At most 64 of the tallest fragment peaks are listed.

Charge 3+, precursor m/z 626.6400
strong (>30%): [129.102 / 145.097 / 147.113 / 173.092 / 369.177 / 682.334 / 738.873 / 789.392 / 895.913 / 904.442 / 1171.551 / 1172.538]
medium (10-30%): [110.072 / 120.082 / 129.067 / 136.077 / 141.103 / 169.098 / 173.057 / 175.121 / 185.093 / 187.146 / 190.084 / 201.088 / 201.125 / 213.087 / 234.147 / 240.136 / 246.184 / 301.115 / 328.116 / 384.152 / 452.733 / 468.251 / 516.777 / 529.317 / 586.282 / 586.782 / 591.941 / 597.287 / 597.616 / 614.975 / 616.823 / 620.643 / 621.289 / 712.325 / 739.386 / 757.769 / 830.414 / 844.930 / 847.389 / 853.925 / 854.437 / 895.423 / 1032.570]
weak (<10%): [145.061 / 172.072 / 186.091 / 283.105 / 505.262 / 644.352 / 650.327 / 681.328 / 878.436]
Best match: DGQTLMAEKPETEAMVK (99%)
PTMs: none
Formula: C78H132N20O29S2
Theoretical neutral mass: 1876.8911 Da
Precursor error: +3.8 ppm
Backbone bonds with an ion: 9 of 16
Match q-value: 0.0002
Protein: Spectrin beta chain (SPTBN1, A0A8D3CHJ4)
Position in protein: 1370-1386
Fragment assignments: 129.102 is y1-H2O | 145.061 is a2 | 147.113 is y1 | 173.057 is b2 | 246.184 is y2 | 283.105 is b3-H2O | 301.115 is b3 | 384.152 is b4-H2O | 452.733 is y8++ | 516.777 is y9++ | 616.823 is y11++ | 620.643 is prec-H2O+++ | 682.334 is y12++ | 738.873 is y13++ | 789.392 is y14++ | 844.930 is y15-NH3++ | 904.442 is y8

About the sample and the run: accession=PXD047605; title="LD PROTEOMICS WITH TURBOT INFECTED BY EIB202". The sample was taken from Scophthalmus maximus. Conditions of this sample: material: liver lipid droplets; time: 48 hours post-injection; treatment: PBS injection (control). The protease here was trypsin. The instrument was Q Exactive HF, and the fragmentation method was HCD.